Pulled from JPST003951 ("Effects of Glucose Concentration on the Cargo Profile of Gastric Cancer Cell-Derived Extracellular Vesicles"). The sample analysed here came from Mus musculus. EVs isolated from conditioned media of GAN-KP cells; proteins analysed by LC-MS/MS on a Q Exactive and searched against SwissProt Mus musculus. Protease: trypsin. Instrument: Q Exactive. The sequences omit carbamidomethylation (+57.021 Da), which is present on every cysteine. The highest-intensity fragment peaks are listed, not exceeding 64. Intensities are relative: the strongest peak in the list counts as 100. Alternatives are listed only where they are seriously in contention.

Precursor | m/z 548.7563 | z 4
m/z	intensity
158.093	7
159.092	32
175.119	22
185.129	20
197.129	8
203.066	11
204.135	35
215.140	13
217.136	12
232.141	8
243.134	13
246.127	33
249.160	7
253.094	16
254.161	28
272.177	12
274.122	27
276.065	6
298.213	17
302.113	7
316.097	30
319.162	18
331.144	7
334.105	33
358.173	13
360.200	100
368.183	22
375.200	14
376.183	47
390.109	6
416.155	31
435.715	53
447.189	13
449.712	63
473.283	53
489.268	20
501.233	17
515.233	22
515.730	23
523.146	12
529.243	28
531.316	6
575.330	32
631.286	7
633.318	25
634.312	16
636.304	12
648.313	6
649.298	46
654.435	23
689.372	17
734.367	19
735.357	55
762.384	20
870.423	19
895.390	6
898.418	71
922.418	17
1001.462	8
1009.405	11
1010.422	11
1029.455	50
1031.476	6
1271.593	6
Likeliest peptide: RPHETGGYMLECLCLGNGK [90%]
Formula: C91H146N28O29S3
Share of listed intensity explained: 32%
Cleavages seen: 8 of 18
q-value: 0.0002
Source protein: Fibronectin (Fn1, P11276)
Position in protein: 157-175
Organism: Mus musculus
Residues whose order the peaks leave open: R1-P2, H3-G7, L10-E11, C12-L13, C14-L15, G16-N17, G18-K19
Fragment annotation:
158.093	7	unassigned
159.092	32	unassigned
175.119	22	unassigned
185.129	20	unassigned
197.129	8	unassigned
203.066	11	unassigned
204.135	35	y2
215.140	13	unassigned
217.136	12	unassigned
232.141	8	unassigned
243.134	13	unassigned
246.127	33	unassigned
249.160	7	unassigned
253.094	16	unassigned
254.161	28	b2
272.177	12	unassigned
274.122	27	unassigned
276.065	6	unassigned
298.213	17	unassigned
302.113	7	unassigned
316.097	30	unassigned
319.162	18	unassigned
331.144	7	internal CLG
334.105	33	unassigned
358.173	13	y4-NH3
360.200	100	unassigned
368.183	22	b7^2
375.200	14	y4
376.183	47	unassigned
390.109	6	unassigned
416.155	31	unassigned
435.715	53	unassigned
447.189	13	unassigned
449.712	63	b8^2
473.283	53	unassigned
489.268	20	unassigned
501.233	17	unassigned
515.233	22	b9^2
515.730	23	b9^2+i
523.146	12	unassigned
529.243	28	unassigned
531.316	6	unassigned
575.330	32	unassigned
631.286	7	y6-NH3
633.318	25	unassigned
634.312	16	unassigned
636.304	12	b11^2
648.313	6	y6
649.298	46	unassigned
654.435	23	unassigned
689.372	17	unassigned
734.367	19	unassigned
735.357	55	b7
762.384	20	unassigned
870.423	19	a8
895.390	6	unassigned
898.418	71	b8
922.418	17	unassigned
1001.462	8	a9
1009.405	11	unassigned
1010.422	11	unassigned
1029.455	50	b9
1031.476	6	unassigned
1271.593	6	b11